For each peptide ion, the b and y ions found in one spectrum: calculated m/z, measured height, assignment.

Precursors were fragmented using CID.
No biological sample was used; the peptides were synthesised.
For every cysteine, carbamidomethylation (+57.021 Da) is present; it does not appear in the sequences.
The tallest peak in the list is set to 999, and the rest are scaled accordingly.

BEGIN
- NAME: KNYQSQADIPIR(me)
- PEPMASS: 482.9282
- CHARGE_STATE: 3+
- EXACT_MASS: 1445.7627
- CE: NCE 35
       Product m/z  RelativeIntensity         Annotation
--------------------------------------------------------
           189.135                 20                 y1
           200.139                100             y3(2+)
           243.145                 80                 b2
           256.681                 30             y4(2+)
           302.219                 50                 y2
           311.153                 10             b5(2+)
           314.195                 30             y5(2+)
           349.713                 60             y6(2+)
           375.182                100             b6(2+)
           399.271                999                 y3
           406.208                 20                 b3
           410.701                260             b7(2+)
           413.743                 30             y7(2+)
           457.259                 60             y8(2+)
           468.215                270             b8(2+)
           512.355                140                 y4
           521.288                 20             y9(2+)
           524.757                609             b9(2+)
           534.267                 60                 b4
           573.283                 10            b10(2+)
           602.820                130            y10(2+)
           621.299                 40                 b5
           627.382                270                 y5
           629.825                 20            b11(2+)
           659.841                 40            y11(2+)
           698.420                150                 y6
           749.358                 70                 b6
           820.395                 40                 b7
           935.422                130                 b8
          1048.506                 50                 b9
END

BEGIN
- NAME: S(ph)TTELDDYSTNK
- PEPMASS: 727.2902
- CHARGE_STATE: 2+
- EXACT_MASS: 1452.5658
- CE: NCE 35
       Product m/z  RelativeIntensity         Annotation
--------------------------------------------------------
           261.156                 70                 y2
           269.053                 80                 b2
           362.203                130                 y3
           370.101                 80                 b3
           449.235                470                 y4
           478.222                 20             y8(2+)
           499.144                200                 b4
           542.743                 20             y9(2+)
           593.267                110            y10(2+)
           612.299                539                 y5
           643.791                 40            y11(2+)
           842.353                999                 y7
           955.437                829                 y8
          1005.345                150                 b8
          1084.479                250                 y9
          1092.377                 50                 b9
          1185.527                110                y10
          1193.425                 10                b10
          1307.468                 50                b11
END

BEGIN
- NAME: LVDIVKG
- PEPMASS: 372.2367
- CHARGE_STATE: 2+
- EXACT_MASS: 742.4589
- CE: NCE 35
       Product m/z  RelativeIntensity         Annotation
--------------------------------------------------------
           204.134                 20                 y2
           213.160                350                 b2
           303.203                 40                 y3
           328.187                 50                 b3
           334.721                 90             b6(2+)
           416.287                 50                 y4
           441.271                 30                 b4
           531.314                999                 y5
           540.339                 50                 b5
           630.382                 40                 y6
END

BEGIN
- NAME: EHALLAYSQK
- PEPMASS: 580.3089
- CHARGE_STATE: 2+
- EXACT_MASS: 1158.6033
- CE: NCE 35
       Product m/z  RelativeIntensity         Annotation
--------------------------------------------------------
           267.109                270                 b2
           275.171                 20                 y2
           338.146                220                 b3
           362.203                230                 y3
           451.230                160                 b4
           507.256                 20             b9(2+)
           515.788                240             y9(2+)
           525.267                400                 y4
           564.314                190                 b5
           596.304                849                 y5
           635.351                140                 b6
           709.388                729                 y6
           798.414                100                 b7
           822.472                430                 y7
           885.446                 30                 b8
           893.509                999                 y8
          1013.505                 30                 b9
END

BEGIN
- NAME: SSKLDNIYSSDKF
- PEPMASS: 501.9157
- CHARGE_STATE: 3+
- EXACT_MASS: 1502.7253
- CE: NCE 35
       Product m/z  RelativeIntensity         Annotation
--------------------------------------------------------
           166.086                220                 y1
           175.071                 20                 b2
           266.142                 10             b5(2+)
           292.140                 80             y5(2+)
           294.181                 40                 y2
           303.166                 60                 b3
           323.164                 30             b6(2+)
           373.671                799             y6(2+)
           379.706                549             b7(2+)
           409.208                 80                 y3
           416.250                 10                 b4
           430.213                 60             y7(2+)
           461.237                639             b8(2+)
           487.235                 90             y8(2+)
           496.240                190                 y4
           531.277                 40                 b5
           548.269                 40            b10(2+)
           583.272                999                 y5
           601.290                 20            y10(2+)
           605.783                 50            b11(2+)
           645.320                380                 b6
           665.338                 30            y11(2+)
           669.830                819            b12(2+)
           708.854                 20            y12(2+)
           746.336                699                 y6
           758.404                679                 b7
           921.468                 30                 b8
END

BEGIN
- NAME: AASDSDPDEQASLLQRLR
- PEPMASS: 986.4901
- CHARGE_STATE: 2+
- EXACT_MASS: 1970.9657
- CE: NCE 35
       Product m/z  RelativeIntensity         Annotation
--------------------------------------------------------
           542.833                 30             y9(2+)
           607.354                240            y10(2+)
           713.394                999            y12(2+)
           814.424                150            y14(2+)
           915.453                 10            y16(2+)
          1084.659                 20                 y9
          1213.701                 20                y10
END

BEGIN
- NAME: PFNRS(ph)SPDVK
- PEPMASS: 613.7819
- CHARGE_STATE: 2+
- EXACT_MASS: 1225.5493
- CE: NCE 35
       Product m/z  RelativeIntensity         Annotation
--------------------------------------------------------
           246.181                200                 y2
           433.681                 10             b7(2+)
           458.261                280                 y4
           491.195                 50             b8(2+)
           491.721                 60             y8(2+)
           515.273                 50                 b4
           540.729                 20             b9(2+)
           545.293                 20                 y5
           565.255                999             y9(2+)
           712.291                 20                 y6
           769.303                 40                 b6
           866.356                 20                 b7
           981.383                280                 b8
           982.435                120                 y8
          1080.451                100                 b9
END

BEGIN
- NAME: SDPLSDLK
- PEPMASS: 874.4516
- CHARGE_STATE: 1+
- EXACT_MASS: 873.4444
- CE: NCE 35
       Product m/z  RelativeIntensity         Annotation
--------------------------------------------------------
           260.197                 10                 y2
           375.224                 20                 y3
           413.203                110                 b4
           462.256                 40                 y4
           615.262                 30                 b6
           672.393                999                 y6
           728.346                130                 b7
END

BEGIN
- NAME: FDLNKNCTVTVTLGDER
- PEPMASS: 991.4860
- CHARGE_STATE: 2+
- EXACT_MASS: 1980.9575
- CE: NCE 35
       Product m/z  RelativeIntensity         Annotation
--------------------------------------------------------
           304.162                313                 y2
           376.187                 39                 b3
           476.210                176                 y4
           490.230                 59                 b4
           497.227                 20             b8(2+)
           546.761                 20             b9(2+)
           589.294                118                 y5
           597.285                 39            b10(2+)
           618.325                 98                 b5
           625.806                 20            y11(2+)
           646.819                 20            b11(2+)
           682.827                 39            y12(2+)
           690.342                803                 y6
           697.343                 78            b12(2+)
           732.367                215                 b6
           746.875                255            y13(2+)
           753.885                 39            b13(2+)
           789.410                333                 y7
           803.896                196            y14(2+)
           839.909                137            b15(2+)
           860.438                999            y15(2+)
           890.458                901                 y8
           892.398                157                 b7
           904.430                235            b16(2+)
           917.952                294            y16(2+)
          1090.574                215                y10
          1092.514                274                 b9
          1193.562                118                b10
          1250.604                568                y11
          1292.630                372                b11
          1364.647                999                y12
          1393.678                 59                b12
          1492.742                118                y13
          1506.762                 98                b13
          1563.784                 39                b14
          1606.785                 39                y14
          1678.811                607                b15
          1807.853                137                b16
END

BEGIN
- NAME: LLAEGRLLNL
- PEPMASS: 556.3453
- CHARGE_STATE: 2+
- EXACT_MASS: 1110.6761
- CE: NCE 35
       Product m/z  RelativeIntensity         Annotation
--------------------------------------------------------
           227.175                340                 b2
           246.145                300                 y2
           298.213                100                 b3
           359.229                 60                 y3
           427.255                140                 b4
           433.777                 90             b8(2+)
           443.261                320             y8(2+)
           472.313                 70                 y4
           484.277                 30                 b5
           490.798                999             b9(2+)
           499.803                290             y9(2+)
           628.414                 30                 y5
           640.378                100                 b6
           685.436                260                 y6
           753.462                160                 b7
           814.478                240                 y7
           866.546                789                 b8
           885.515                989                 y8
           980.589                 50                 b9
           998.599                 40                 y9
END

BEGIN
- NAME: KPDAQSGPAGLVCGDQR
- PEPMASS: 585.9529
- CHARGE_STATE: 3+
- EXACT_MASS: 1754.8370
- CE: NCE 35
       Product m/z  RelativeIntensity         Annotation
--------------------------------------------------------
           175.119                 10                 y1
           226.155                 10                 b2
           303.178                170                 y2
           318.132                150             y5(2+)
           367.666                250             y6(2+)
           412.219                 90                 b4
           418.204                100                 y3
           424.208                 60             y7(2+)
           426.714                 40             b9(2+)
           452.719                 90             y8(2+)
           455.225                 50            b10(2+)
           475.226                340                 y4
           511.767                400            b11(2+)
           536.764                 50            y10(2+)
           540.278                 60                 b5
           561.301                799            b12(2+)
           565.275                 30            y11(2+)
           608.791                 20            y12(2+)
           627.310                 30                 b6
           635.257                999                 y5
           641.316                280            b13(2+)
           669.827                 30            b14(2+)
           684.331                 40                 b7
           708.338                 20            y14(2+)
           727.341                210            b15(2+)
           734.325                519                 y6
           765.852                 10            y15(2+)
           781.384                 20                 b8
           791.370                 40            b16(2+)
           847.409                 50                 y7
           852.421                 80                 b9
           904.431                100                 y8
           909.442                 70                b10
           975.468                 30                 y9
          1022.527                150                b11
          1121.595                 90                b12
END

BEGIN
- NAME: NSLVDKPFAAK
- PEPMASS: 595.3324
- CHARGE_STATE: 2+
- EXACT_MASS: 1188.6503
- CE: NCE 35
       Product m/z  RelativeIntensity         Annotation
--------------------------------------------------------
           202.082                113                 b2
           218.150                 56                 y2
           267.158                 28             y5(2+)
           289.187                 42                 y3
           315.166                647                 b3
           414.235                141                 b4
           438.253                 28             y8(2+)
           494.795                436             y9(2+)
           529.262                169                 b5
           533.308                408                 y5
           538.311                281            y10(2+)
           657.357                 28                 b6
           661.403                647                 y6
           776.430                985                 y7
           875.499                999                 y8
           901.478                 42                 b8
           972.515                 84                 b9
           988.583                169                 y9
          1043.552                183                b10
END

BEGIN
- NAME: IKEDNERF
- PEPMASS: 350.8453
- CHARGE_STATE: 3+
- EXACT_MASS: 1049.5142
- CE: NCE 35
       Product m/z  RelativeIntensity         Annotation
--------------------------------------------------------
           166.086                 50                 y1
           242.186                 20                 b2
           243.632                 50             b4(2+)
           283.140                 60             y4(2+)
           300.653                 30             b5(2+)
           322.187                120                 y2
           365.174                 20             b6(2+)
           405.175                 30             y6(2+)
           443.225                110             b7(2+)
           451.230                220                 y3
           469.222                999             y7(2+)
           486.256                 40                 b4
           565.273                 30                 y4
END